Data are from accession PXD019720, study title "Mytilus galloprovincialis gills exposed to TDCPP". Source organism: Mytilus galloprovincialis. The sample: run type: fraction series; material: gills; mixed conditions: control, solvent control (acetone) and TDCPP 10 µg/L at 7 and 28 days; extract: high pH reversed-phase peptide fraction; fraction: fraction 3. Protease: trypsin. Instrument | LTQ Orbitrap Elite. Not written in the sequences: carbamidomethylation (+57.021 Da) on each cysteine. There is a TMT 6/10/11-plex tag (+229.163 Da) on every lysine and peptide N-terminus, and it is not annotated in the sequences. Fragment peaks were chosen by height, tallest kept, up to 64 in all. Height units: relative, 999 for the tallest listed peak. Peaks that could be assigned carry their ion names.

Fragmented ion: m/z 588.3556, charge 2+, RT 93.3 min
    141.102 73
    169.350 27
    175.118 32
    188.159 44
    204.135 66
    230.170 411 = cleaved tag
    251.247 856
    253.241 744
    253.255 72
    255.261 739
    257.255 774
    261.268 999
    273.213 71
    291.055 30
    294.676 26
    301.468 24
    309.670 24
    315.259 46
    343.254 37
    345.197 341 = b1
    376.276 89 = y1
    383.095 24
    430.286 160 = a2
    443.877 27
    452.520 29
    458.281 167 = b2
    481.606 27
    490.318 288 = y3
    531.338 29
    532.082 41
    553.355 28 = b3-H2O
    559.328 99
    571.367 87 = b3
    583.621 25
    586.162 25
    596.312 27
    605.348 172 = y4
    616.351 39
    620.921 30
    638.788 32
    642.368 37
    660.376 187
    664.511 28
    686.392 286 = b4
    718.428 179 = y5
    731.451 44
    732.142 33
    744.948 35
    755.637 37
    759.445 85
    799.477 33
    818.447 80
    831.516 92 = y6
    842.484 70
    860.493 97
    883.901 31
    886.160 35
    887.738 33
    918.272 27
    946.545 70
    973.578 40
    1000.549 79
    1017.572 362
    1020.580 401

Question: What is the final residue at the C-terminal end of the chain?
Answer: That is lysine (K).

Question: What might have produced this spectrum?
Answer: DIIDGGK [95%]